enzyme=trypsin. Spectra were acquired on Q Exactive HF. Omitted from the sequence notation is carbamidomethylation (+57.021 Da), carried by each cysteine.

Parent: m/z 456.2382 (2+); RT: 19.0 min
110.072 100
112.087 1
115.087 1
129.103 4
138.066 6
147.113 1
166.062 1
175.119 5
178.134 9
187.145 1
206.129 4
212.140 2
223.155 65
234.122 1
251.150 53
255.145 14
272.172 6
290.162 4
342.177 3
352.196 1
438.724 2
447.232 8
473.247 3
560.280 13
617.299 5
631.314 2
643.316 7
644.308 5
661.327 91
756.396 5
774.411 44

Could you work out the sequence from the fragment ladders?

The neutral mass calculated from the precursor m/z 456.2382 and charge 2+ is 910.462 Da.

y ions: C-terminus first, starting mass water plus a proton (19.018):
y1 175.119: +156.101 = R
y2 272.172: +97.053 = P
y4 473.247: +201.075 = a gap consistent with N + S
y5 560.280: +87.033 = S
y6 661.327: +101.047 = T
y7 774.411: +113.084 = L/I
Remainder from the last y ion to MH+: 137.06 = H

Start at 1.007 (a proton) and follow the b series from the N-terminus:
b2 251.150: +250.143 = a gap consistent with H + L/I
b3 352.196: +101.046 = T

Together the steps give HLTS[201.075 Da]PR, with each open stretch written as its mass. Read L as L or I.

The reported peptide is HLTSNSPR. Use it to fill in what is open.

201.075: NS, 201.075 by calculation
Calculated mass 910.462 Da; observed 910.462 Da.

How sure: 99%
Interpreted peaks: 110.07 (imm H), 112.09 (imm R-NH3), 175.12 (y1), 223.16 (a2), 251.15 (b2), 255.15 (y2-NH3), 272.17 (y2), 342.18 (y3-NH3), 352.20 (b3), 447.23 (prec-H2O^2), 473.25 (y4), 560.28 (y5), 643.32 (y6-H2O), 661.33 (y6), 756.40 (y7-H2O), 774.41 (y7)